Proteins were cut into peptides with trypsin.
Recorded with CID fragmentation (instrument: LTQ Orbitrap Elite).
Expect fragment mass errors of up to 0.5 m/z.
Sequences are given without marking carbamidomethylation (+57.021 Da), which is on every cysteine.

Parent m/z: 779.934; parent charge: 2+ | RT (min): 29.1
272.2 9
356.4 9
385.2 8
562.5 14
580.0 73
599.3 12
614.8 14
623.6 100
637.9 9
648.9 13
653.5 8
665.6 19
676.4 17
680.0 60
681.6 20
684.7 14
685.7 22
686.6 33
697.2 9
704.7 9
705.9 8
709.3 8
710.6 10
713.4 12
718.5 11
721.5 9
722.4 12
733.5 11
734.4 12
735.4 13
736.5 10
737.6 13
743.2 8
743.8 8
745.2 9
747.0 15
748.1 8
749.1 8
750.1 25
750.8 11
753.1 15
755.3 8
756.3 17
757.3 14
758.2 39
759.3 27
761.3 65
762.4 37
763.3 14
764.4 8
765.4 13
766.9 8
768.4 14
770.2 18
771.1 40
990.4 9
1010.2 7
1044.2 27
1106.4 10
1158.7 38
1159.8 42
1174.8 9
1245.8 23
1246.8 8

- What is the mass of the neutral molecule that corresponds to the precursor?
  It is 1557.853 Da, since (m/z − 1.00728) × 2 gives that value.

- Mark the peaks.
  y2+ +PR = 272.2, y3+ +L = 385.2, y5+ +YK = 676.4, y10+ = 1158.7, y10++ = 580.0, y11+ +S = 1245.8, y11++ = 623.6, y12++ +I = 680.0, b8+ = 755.3, b11+ +QYK = 1174.8, b8-H2O+ = 737.6, parent-H2O++ = 771.1, y11+ isotope = 1246.8

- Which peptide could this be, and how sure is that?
  SLISPAGEQYKLPR - 99%

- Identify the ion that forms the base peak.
  That's y11++ at m/z 623.6, in other words the last 11 residues (SPAGEQYKLPR), charge 2+.

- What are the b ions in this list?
  b8 and b11.